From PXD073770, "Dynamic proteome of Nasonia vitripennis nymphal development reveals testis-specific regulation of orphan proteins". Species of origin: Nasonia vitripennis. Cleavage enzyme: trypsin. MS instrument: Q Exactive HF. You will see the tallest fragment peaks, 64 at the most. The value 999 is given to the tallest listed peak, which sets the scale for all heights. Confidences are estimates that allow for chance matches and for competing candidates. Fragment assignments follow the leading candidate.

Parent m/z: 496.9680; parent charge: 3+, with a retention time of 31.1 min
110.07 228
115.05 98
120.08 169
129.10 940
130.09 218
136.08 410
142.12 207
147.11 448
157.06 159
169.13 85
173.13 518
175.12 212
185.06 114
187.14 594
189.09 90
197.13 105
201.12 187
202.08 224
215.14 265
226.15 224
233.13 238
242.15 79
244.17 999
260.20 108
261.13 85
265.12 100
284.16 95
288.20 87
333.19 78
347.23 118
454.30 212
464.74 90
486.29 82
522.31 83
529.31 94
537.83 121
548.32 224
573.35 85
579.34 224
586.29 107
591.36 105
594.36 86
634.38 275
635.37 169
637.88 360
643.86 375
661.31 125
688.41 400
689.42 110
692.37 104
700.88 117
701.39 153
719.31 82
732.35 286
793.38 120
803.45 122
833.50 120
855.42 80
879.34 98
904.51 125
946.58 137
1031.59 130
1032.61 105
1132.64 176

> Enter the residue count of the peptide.
Residue count: 13.

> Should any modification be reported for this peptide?
None to report.

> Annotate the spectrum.
110.07: imm H; 129.10: y1-H2O; 130.09: y1-NH3; 147.11: y1; 187.14: a2; 197.13: b2-H2O; 215.14: b2; 226.15: y2-H2O; 244.17: y2; 284.16: b3-H2O; 454.30: y4; 529.31: y9-NH3^2+; 537.83: y9^2+; 591.36: y5; 594.36: y10^2+; 637.88: y11^2+; 688.41: y12^2+; 833.50: y7; 946.58: y8; 1132.64: b10

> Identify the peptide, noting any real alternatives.
ITSLQLNKHPLPK
Estimated confidence: 99%
Competing matches: none found